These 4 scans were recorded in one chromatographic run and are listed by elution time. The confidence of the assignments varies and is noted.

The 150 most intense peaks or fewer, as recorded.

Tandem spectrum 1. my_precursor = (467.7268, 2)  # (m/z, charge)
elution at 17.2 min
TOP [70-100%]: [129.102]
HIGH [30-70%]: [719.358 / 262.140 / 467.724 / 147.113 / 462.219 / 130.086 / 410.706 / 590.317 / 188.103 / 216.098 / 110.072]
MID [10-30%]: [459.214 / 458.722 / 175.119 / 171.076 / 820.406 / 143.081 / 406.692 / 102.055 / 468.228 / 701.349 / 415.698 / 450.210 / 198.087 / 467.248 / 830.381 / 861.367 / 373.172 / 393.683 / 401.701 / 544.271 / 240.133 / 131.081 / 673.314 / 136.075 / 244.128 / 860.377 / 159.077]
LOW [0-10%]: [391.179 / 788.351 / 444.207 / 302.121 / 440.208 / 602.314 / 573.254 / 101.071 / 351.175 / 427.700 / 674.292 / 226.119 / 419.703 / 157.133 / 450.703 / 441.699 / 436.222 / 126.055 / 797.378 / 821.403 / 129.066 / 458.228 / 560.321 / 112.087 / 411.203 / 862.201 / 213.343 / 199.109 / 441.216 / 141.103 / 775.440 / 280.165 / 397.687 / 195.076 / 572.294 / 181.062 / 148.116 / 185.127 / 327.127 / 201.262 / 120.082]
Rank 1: NTEKAEDK
Reliability: firm
Mods: none
Explained intensity: 64%
Observed mass: 933.439 Da
Assignments:
immonium E	102.055
y1-H2O	129.102
y1-NH3	130.086
y1	147.113
y1 iso1	148.116
a2	188.103
b2-H2O	198.087
b2	216.098
y2-H2O	244.128
y2	262.140
b3-H2O	327.127
y6-H2O++	351.175
y3-H2O	373.172
y3	391.179
y7-H2O++	401.701
y7++	410.706
y7++ iso1	411.203
y4-H2O	444.207
EKAE internal	458.228
parent-H2O++	458.722
parent-NH3++	459.214
y4	462.219
parent++	467.724
parent++ iso1	468.228
b5	544.271
y5	590.317
b6	673.314
y6-H2O	701.349
y6	719.358
b7	788.351
y7	820.406
y7 iso1	821.403

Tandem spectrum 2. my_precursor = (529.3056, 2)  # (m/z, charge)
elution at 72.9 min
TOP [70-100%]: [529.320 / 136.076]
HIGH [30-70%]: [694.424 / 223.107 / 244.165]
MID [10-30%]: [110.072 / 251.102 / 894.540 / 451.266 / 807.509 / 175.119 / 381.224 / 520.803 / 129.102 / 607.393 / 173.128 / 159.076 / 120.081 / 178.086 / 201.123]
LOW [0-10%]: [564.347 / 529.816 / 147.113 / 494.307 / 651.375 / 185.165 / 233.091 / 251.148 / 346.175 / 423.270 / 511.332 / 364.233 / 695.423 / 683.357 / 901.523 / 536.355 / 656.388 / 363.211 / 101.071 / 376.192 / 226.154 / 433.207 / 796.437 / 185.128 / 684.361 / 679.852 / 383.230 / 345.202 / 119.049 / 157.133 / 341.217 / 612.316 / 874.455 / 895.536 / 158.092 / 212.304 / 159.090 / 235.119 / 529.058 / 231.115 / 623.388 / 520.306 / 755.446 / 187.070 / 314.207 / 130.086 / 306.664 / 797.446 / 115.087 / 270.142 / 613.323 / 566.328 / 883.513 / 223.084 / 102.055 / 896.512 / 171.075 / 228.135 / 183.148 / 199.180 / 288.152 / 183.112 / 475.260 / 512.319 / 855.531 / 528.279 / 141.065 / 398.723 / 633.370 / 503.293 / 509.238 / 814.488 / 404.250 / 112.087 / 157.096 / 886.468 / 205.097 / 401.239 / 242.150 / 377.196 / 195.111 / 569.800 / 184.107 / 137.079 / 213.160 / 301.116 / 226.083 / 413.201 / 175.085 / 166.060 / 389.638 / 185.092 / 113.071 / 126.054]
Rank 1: YSISIIHPK
Reliability: firm
Mods: none
Explained intensity: 55%
Observed mass: 1056.597 Da
Assignments:
immonium H	110.072
y1-H2O	129.102
y1-NH3	130.086
immonium Y	136.076
immonium Y iso1	137.079
y1	147.113
SI-CO internal	173.128
SI-H2O internal	183.112
SI internal	201.123
a2	223.107
y2-H2O	226.154
b2-H2O	233.091
HP internal	235.119
y2	244.165
b2	251.102
IH internal	251.148
ISI internal	314.207
b3-H2O	346.175
y3-H2O	363.211
IIH internal	364.233
y3	381.224
b7-H2O++	398.723
SISI internal	401.239
b4-H2O	433.207
SIIH internal	451.266
y4	494.307
y5	607.393
y6	694.424
y6 iso1	695.423
b7-H2O	796.437
b7-H2O iso1	797.446
y7	807.509
y8	894.540
y8 iso1	895.536

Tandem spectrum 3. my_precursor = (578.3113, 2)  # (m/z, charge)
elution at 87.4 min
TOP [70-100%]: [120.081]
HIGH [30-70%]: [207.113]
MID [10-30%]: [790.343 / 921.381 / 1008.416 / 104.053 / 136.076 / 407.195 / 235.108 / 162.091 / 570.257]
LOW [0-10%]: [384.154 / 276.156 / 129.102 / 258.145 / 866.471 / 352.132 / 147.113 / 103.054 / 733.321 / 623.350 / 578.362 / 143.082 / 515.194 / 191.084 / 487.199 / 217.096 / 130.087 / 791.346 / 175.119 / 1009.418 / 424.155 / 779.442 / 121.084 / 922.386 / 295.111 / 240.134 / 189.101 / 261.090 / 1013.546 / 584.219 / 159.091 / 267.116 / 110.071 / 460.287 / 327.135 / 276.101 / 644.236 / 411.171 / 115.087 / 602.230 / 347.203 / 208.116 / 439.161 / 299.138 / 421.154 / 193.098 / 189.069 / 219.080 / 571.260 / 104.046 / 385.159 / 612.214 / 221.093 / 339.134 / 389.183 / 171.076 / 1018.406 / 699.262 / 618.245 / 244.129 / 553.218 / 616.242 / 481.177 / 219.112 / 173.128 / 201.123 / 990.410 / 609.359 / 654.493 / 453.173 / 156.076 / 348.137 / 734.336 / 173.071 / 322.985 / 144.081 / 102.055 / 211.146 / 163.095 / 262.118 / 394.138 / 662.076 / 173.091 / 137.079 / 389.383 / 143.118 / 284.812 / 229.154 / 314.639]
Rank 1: AAFSK[Formyl]YLTAR
Reliability: fair
Lower-ranked matches: AAFS[Formyl]KYLTAR - speculative
Observed mass: 1154.608 Da
Assignments for the first candidate:
a2	115.087
immonium F	120.081
immonium F iso1	121.084
immonium Y	136.076
immonium Y iso1	137.079
b2	143.082
y1	175.119
y3	347.203
SK[Formyl]Y-H2O internal	389.183
SK[Formyl]Y internal	407.195
y4	460.287
y5	623.350
y6	779.442
y7	866.471
y8	1013.546

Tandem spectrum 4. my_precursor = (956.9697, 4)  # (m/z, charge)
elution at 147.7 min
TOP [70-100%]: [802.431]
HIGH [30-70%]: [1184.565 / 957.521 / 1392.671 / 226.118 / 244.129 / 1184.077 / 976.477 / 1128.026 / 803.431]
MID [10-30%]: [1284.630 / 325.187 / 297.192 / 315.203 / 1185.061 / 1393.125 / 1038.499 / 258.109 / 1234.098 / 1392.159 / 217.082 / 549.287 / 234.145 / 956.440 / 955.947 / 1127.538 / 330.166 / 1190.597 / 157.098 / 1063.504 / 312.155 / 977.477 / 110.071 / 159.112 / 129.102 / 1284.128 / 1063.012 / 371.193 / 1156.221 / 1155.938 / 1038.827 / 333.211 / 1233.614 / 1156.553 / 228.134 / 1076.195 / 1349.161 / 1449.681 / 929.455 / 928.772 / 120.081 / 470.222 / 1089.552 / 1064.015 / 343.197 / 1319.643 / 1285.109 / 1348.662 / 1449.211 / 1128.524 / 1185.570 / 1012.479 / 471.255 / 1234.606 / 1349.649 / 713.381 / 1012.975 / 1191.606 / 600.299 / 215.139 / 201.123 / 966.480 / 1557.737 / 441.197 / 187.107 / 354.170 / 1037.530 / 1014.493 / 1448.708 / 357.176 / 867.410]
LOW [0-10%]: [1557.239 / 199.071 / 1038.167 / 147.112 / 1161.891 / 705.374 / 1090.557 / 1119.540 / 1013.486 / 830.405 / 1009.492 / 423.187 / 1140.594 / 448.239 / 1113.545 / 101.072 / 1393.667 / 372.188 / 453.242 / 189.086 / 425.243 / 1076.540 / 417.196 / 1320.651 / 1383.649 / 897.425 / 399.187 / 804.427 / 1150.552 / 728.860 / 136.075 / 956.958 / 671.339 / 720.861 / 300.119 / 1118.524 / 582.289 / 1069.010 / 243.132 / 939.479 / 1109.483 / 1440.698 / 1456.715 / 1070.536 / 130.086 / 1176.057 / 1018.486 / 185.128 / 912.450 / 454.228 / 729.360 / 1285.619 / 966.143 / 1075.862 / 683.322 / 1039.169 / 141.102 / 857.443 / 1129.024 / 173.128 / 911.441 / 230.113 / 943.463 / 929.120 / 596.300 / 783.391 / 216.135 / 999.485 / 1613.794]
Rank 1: VGSVQELSELSETVLETLHDAMHETLC[Propionamide]PGVTDVSK
Reliability: good
Mods: propionamide on C27
Explained intensity: 63%
Observed mass: 3823.850 Da
Assignments:
immonium Q	101.072
immonium H	110.071
a2	129.102
y1-NH3	130.086
y1	147.112
b2	157.098
SV-CO internal	159.112
LS-CO internal	173.128
SV internal	187.107
SE-CO internal	189.086
SE-H2O internal	199.071
LS internal	201.123
TL internal	215.139
a3	216.135
SE internal	217.082
b3-H2O	226.118
VQ internal	228.134
QE-CO internal	230.113
y2	234.145
EL internal	243.132
b3	244.129
QE internal	258.109
ELS-H2O internal	312.155
y3-H2O	315.203
b4-H2O	325.187
ELS internal	330.166
y3	333.211
b4	343.197
VQE internal	357.176
QEL internal	371.193
GSVQ internal	372.188
SELS internal	417.196
y4	448.239
b5-H2O	453.242
b5-NH3	454.228
PGVTD internal	470.222
b5	471.255
y5	549.287
b6-H2O	582.289
b6	600.299
y7	705.374
b7	713.381
y13++	728.860
y13++ iso1	729.360
b8-NH3	783.391
y8	802.431
y8 iso1	803.431
y8 iso2	804.427
b9-H2O	911.441
b9-H2O iso1	912.450
b9	929.455
y26+++	966.143
y26+++ iso1	966.480
y9	976.477
y9 iso1	977.477
y18++	1012.479
y18++ iso1	1012.975
y28+++	1038.167
y28+++ iso1	1038.499
y28+++ iso2	1038.827
y28+++ iso3	1039.169
y19++	1063.012
y29+++	1075.862
y29+++ iso1	1076.195
y10	1089.552
y10 iso1	1090.557
y20-H2O++	1118.524
b21++	1119.540
y20++	1127.538
b22-H2O++	1176.057
y21++	1184.077
y11	1190.597
y11 iso1	1191.606
y22++	1233.614
y23++	1284.128
y23++ iso1	1284.630
y12	1319.643
y12 iso1	1320.651
y24++	1348.662
y24++ iso1	1349.161
y25-NH3++	1383.649
y25++	1392.159
y25++ iso1	1392.671
b14-H2O	1440.698
y26++	1448.708
y26++ iso1	1449.211
y13	1456.715

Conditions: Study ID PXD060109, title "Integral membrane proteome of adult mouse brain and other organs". organism=Mus musculus. The sample: genotype: wild type; material: intestine; extract: integral membrane fraction (carbonate-extracted); time: adult. Proteins were subjected to digestion with trypsin.